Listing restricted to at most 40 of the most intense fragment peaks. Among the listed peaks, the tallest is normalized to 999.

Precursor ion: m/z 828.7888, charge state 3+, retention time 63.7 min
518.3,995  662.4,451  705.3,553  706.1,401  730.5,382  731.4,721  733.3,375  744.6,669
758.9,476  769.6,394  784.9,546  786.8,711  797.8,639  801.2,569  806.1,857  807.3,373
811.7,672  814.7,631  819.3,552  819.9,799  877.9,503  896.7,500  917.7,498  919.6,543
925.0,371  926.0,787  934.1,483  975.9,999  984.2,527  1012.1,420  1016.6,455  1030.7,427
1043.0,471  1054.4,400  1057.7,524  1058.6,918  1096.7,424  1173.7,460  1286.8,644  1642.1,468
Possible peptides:
#1 QALKDAGIDASKIDEVVLVGGQTR selected as M+1 (0.55)
Measured neutral mass: 2483.345 Da (M+1 peak)
Fragment annotation: 518.3 y5, 730.5 y7, 1057.7 y10, 786.8 y15 2+, 877.9 b17 2+, 934.1 b18 2+, 1012.1 b20 2+

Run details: Species: Granulicella sp. Conditions of this sample: strain: WH15; genome: CP042596; material: cells (cytosolic protein extract); time: day 4 of growth; medium: PSYL5 medium. The proteins underwent trypsin digestion. The instrument in this experiment was LTQ Orbitrap Velos; ions were fragmented by CID. The fragment scans are low resolution (about ±0.5 m/z).